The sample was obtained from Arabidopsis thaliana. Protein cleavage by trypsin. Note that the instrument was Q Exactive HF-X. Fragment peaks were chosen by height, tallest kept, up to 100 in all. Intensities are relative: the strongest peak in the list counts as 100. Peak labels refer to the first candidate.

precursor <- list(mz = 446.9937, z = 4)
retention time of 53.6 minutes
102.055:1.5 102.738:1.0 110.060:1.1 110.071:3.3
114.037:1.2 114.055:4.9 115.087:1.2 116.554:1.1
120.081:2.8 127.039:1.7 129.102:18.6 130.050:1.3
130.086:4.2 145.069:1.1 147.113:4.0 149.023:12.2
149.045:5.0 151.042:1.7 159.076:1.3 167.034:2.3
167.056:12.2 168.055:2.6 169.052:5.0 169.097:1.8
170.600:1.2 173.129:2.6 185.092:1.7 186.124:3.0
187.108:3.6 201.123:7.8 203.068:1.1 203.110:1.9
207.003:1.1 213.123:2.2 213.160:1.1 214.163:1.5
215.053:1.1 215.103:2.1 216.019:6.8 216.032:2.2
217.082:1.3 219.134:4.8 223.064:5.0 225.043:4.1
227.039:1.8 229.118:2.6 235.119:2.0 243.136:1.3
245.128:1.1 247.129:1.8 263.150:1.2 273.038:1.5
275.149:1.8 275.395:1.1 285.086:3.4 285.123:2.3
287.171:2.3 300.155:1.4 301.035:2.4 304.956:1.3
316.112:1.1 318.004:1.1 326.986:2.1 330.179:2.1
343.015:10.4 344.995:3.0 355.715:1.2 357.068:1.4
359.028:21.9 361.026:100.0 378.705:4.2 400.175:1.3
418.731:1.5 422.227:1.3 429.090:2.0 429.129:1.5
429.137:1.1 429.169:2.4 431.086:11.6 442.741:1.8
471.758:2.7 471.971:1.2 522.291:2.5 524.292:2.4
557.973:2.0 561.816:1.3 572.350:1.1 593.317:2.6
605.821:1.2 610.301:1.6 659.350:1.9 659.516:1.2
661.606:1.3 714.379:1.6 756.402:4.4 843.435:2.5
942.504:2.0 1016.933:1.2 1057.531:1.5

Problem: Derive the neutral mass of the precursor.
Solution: With 1.00728 as the proton mass, (m/z − 1.00728) × 4 = 1783.946 Da.

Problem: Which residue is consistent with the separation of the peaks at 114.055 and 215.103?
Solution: Observed difference: 101.048. Matching residue: threonine (T). Residue mass: 101.048.

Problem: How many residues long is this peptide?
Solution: It contains 16 residues.

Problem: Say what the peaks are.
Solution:
102.055 → Imm-E
110.071 → Imm-H
114.055 → b1
120.081 → Imm-F
129.102 → y1-H2O
130.086 → y1-NH3
147.113 → y1
187.108 → a2
215.103 → b2
330.179 → y5^2
355.715 → b7-H2O^2
378.705 → y6^2
418.731 → y15^4
442.741 → p-NH3^4
522.291 → y4
524.292 → y14^3
557.973 → y15^3
593.317 → y10^2
659.350 → y5
756.402 → y6
843.435 → y7
942.504 → y8
1057.531 → y9

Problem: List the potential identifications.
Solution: (ac)-ATGKTVKDVSPHEFVK (0.95)